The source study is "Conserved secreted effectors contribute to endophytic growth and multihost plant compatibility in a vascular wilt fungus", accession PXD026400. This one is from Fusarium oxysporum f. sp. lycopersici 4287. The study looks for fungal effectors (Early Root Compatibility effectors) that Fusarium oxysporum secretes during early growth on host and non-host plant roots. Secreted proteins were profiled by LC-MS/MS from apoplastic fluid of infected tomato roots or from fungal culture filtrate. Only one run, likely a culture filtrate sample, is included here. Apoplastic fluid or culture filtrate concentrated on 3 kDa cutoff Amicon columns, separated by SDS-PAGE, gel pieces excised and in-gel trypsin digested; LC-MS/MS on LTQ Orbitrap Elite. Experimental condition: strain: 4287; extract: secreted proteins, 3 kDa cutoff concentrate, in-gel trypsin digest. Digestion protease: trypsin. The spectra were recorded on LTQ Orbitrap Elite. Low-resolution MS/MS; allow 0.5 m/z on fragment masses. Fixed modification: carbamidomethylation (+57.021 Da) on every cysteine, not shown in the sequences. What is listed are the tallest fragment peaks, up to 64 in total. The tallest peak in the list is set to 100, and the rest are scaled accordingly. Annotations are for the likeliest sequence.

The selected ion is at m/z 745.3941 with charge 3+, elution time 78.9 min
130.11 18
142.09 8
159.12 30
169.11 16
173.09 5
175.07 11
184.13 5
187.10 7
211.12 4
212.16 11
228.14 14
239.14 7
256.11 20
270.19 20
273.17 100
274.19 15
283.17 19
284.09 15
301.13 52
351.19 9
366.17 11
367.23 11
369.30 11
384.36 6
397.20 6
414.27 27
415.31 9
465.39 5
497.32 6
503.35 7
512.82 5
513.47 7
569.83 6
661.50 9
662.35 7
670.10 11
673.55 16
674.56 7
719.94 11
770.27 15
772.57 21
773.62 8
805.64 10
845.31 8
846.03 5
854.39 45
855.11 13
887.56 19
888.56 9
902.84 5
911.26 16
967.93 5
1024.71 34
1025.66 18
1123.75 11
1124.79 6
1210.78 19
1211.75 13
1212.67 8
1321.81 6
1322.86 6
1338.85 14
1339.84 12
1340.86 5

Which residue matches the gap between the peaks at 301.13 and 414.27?
Measured gap 113.14 versus residue mass 113.08: a match to leucine or isoleucine (L/I).

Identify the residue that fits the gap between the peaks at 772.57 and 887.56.
For a gap of 114.99, the match is aspartate (D), with residue mass 115.03.

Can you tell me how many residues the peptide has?
It has 20 residues.

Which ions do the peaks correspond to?
m/z 503.35: y4+
m/z 673.55: y6+
m/z 772.57: y7+
m/z 887.56: y8+
m/z 1024.71: y9+
m/z 1123.75: y10+
m/z 1338.85: y12+
m/z 670.10: y12++
m/z 770.27: y14++
m/z 805.64: y15++
m/z 854.39: y16++
m/z 569.83: y16+++
m/z 911.26: y17++
m/z 967.93: y18++
m/z 301.13: b2+
m/z 414.27: b3+
m/z 1321.81: y12-NH3+
m/z 845.31: y16-H2O++
m/z 283.17: b2-H2O+
m/z 273.17: a2+
m/z 1210.78: y11+ or b11+
m/z 159.12: immonium W
m/z 415.31: b3+ M+1
m/z 773.62: y7+ M+1
m/z 888.56: y8+ M+1
m/z 1025.66: y9+ M+1
m/z 1124.79: y10+ M+1
m/z 1322.86: y12-NH3+ M+1
m/z 1339.84: y12+ M+1

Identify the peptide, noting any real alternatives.
NWINPATVQSVHDVGLNTIR (confident)

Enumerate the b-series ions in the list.
b2 and b3.

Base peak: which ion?
The identity of the m/z 273.17 peak is a2+: the first 2 residues (NW), charge 1+, minus CO.

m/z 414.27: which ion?
Identity of m/z 414.27: b3+ - the first 3 residues (NWI), charge 1+.